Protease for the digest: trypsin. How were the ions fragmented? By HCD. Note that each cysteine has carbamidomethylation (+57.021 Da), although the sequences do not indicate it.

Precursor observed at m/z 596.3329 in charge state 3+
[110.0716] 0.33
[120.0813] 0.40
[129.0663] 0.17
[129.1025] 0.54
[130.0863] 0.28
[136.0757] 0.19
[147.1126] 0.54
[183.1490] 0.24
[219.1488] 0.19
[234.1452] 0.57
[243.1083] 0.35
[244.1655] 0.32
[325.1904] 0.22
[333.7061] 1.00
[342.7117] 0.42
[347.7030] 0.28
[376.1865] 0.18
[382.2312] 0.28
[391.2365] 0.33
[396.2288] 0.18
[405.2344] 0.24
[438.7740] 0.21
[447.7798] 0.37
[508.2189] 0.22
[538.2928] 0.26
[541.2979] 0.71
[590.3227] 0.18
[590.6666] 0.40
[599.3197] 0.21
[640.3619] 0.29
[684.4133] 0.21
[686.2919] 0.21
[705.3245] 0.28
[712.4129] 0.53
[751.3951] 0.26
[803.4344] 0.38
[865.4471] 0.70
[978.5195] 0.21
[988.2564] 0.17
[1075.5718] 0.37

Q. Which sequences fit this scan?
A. EGKRQIPLNEQFLSK
Chance of being right: 0.99
Competing matches: none close

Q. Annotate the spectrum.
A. [(865.4471, "y7"), (234.1452, "y2"), (129.1025, "y1-H2O"), (147.1126, "y1"), (712.4129, "b6"), (120.0813, "immonium F"), (590.6666, "prec-NH3 3+"), (1075.5718, "y9"), (347.7030, "b6-H2O 2+"), (130.0863, "y1-NH3"), (538.2928, "y9 2+"), (751.3951, "y6"), (405.2344, "b7 2+"), (684.4133, "a6"), (599.3197, "b5"), (978.5195, "y8"), (590.3227, "prec-H2O 3+"), (396.2288, "b7-H2O 2+")]

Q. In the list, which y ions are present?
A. y1, y2, y6, y7, y8 and y9.

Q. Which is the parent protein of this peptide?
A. Aldehyde oxidase (AOX1, Q06278), residues 385 to 399.

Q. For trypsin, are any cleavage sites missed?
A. The sequence shows 2: after K3 and R4.